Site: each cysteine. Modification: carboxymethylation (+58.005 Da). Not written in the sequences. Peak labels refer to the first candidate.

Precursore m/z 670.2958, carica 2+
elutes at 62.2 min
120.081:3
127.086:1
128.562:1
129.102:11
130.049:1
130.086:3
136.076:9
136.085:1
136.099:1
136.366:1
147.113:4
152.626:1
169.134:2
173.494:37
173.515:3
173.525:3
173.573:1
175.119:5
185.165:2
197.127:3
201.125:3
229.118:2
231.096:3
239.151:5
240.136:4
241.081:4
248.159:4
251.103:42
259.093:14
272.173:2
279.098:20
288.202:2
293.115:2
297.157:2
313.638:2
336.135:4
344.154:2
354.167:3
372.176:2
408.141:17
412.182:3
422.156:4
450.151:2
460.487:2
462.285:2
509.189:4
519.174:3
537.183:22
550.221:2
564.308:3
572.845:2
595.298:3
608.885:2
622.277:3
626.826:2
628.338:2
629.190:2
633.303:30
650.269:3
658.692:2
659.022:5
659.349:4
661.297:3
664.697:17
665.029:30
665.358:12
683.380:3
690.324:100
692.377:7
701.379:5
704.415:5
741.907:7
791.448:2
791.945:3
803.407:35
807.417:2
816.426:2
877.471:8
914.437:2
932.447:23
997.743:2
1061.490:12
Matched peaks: 136.076 (imm(Y)), 175.119 (y1), 201.125 (int(SI)), 231.096 (int(EE-CO)), 241.081 (int(EE-H2O)), 251.103 (a2), 259.093 (int(EE)), 279.098 (b2), 293.115 (int(YE)), 336.135 (y2), 354.167 (int(EEI-H2O)), 372.176 (int(EEI)), 408.141 (b3), 422.156 (int(YEE)), 509.189 (a4), 519.174 (b4-H2O), 537.183 (b4), 622.277 (a5), 633.303 (y5), 650.269 (b5), 661.297 (prec-H2O++), 690.324 (y6), 803.407 (y7), 914.437 (y8-H2O), 932.447 (y8), 1061.490 (y9)
Suggested sequence: DYEEIGPSICR
Certainty: very high, 99%
Other possibilities: nothing close
PTMs: only the fixed ones
Molecular formula: C56H86N14O22S
Monoisotopic mass: 1338.5762 Da
Mass error: +0.6 ppm
Explained intensity: 60%
Cleavages seen: 7 of 10
Measured neutral mass: 1338.577 Da

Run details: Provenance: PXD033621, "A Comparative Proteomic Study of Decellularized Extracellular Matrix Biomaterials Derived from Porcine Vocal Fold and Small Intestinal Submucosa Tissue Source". The origin of the sample is Sus scrofa. Proteins were digested with trypsin. Note that the instrument was Orbitrap Fusion.